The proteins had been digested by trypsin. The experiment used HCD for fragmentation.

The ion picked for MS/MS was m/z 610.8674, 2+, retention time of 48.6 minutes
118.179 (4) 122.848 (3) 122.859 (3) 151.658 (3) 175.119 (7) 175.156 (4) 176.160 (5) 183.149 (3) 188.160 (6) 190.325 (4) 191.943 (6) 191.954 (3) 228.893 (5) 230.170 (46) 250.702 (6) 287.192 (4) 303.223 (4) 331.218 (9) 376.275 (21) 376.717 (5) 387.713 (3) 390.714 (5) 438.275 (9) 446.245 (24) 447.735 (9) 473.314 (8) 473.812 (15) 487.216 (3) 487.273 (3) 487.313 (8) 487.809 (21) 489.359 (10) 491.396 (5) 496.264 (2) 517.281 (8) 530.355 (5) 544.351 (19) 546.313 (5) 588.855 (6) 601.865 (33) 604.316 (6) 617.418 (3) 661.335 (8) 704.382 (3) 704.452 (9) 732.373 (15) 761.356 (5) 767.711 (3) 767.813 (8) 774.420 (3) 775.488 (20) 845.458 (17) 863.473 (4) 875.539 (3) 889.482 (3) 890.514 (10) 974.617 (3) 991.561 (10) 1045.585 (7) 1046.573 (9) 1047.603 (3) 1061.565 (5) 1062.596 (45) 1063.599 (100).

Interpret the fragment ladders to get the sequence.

Precursor m/z 610.8674 at 2+ works out to 1219.720 Da neutral mass.

y ions, from the C-terminus, starting at water plus a proton (19.018):
y1 376.275: +357.257 = K(+229.16)
y2 489.359: +113.084 = L/I
y3 617.418: +128.059 = Q
y4 704.452: +87.034 = S
y5 775.488: +71.036 = A
y6 890.514: +115.026 = D
Spacing between the final y ion and MH+: 330.21 = T with the terminal +229.16

Beginning at a proton (1.007), read the b ions from the N-terminus:
b1 331.218: +330.211 = T with the terminal +229.16
b2 446.245: +115.027 = D
b3 517.281: +71.036 = A
b4 604.316: +87.035 = S
b5 732.373: +128.057 = Q
b6 845.458: +113.085 = L/I
Subtracting water and the last b ion from MH+: 357.26 = K(+229.16)

(+229.16)-TDASQLK(+229.16), calculated mass 1219.718 Da, is the peptide that was matched. These steps cannot tell L from I.

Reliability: high, 99%
Interpreted peaks: [(230.17, "whole tag"), (601.87, "p-H2O++"), (446.25, "b2+"), (376.28, "y1+"), (775.49, "y5+"), (845.46, "b6+"), (732.37, "b5+"), (489.36, "y2+"), (890.51, "y6+"), (704.45, "y4+"), (331.22, "b1+"), (517.28, "b3+"), (604.32, "b4+"), (303.22, "a1+"), (617.42, "y3+"), (704.38, "a5+")]